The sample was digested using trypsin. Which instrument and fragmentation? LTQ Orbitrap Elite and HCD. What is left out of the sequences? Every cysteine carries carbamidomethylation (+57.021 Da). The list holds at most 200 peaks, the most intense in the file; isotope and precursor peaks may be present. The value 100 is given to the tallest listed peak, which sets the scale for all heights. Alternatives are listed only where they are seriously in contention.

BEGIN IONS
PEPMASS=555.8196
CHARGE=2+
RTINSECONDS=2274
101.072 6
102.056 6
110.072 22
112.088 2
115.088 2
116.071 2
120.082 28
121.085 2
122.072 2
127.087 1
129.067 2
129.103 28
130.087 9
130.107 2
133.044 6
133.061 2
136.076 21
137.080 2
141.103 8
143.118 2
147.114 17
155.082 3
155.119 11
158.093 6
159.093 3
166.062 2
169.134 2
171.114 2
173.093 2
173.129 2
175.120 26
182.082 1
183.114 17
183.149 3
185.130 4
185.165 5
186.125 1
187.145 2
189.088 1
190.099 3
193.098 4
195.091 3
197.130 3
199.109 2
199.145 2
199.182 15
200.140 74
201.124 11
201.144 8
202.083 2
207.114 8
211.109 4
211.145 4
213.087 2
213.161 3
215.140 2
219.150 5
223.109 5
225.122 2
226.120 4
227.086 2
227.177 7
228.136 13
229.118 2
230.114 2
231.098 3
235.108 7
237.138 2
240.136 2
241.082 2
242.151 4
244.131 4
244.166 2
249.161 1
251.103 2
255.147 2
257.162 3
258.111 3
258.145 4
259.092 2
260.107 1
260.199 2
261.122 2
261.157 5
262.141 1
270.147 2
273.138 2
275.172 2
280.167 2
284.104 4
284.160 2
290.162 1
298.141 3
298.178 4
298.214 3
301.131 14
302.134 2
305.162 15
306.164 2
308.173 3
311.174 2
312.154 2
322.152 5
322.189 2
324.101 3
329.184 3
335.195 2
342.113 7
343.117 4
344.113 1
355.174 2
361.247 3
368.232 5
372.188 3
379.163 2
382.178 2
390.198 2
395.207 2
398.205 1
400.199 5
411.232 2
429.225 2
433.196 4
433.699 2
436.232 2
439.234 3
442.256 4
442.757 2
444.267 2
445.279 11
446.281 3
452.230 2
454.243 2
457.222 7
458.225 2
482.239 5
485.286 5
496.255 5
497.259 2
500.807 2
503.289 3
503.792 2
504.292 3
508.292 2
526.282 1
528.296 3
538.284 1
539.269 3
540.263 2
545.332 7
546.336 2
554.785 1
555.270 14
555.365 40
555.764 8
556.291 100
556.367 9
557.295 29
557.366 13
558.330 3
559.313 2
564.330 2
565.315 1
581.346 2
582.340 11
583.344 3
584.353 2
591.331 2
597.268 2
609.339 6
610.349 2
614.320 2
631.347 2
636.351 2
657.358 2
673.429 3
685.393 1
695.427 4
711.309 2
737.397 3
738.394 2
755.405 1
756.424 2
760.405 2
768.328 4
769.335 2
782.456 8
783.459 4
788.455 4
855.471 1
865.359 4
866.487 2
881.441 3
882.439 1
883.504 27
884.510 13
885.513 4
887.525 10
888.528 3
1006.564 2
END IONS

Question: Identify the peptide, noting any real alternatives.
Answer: NITSLHGLQK - 0.99

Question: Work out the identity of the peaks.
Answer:
m/z 147.11: y(1) +K
m/z 275.17: y(2) +Q
m/z 445.28: y(4) +GL
m/z 582.34: y(5) +H
m/z 695.43: y(6) +L
m/z 782.46: y(7) +S
m/z 883.50: y(8) +T
m/z 442.26: y(8)²⁺
m/z 228.14: b(2) +NI
m/z 329.18: b(3) +T
m/z 129.10: y(1)-H2O
m/z 130.09: y(1)-NH3
m/z 257.16: y(2)-H2O
m/z 258.15: y(2)-NH3
m/z 565.32: y(5)-NH3
m/z 211.11: b(2)-NH3
m/z 311.17: b(3)-H2O
m/z 312.15: b(3)-NH3
m/z 398.21: b(4)-H2O
m/z 200.14: a(2)
m/z 308.17: int. LHG
m/z 395.21: int. SLHG
m/z 436.23: int. HGLQ
m/z 439.23: int. TSLH
m/z 101.07: immonium Q
m/z 110.07: immonium H
m/z 130.11: y(1)-H2O isotope
m/z 201.14: a(2) isotope
m/z 442.76: y(8)²⁺ isotope
m/z 446.28: y(4) isotope
m/z 583.34: y(5) isotope
m/z 783.46: y(7) isotope
m/z 884.51: y(8) isotope
m/z 885.51: y(8) 2nd isotope

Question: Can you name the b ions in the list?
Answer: b2 and b3.

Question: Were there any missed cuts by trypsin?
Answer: Missed sites: 0.

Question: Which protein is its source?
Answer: GTPase (MTG2, Q59PR1), residues 183 to 192.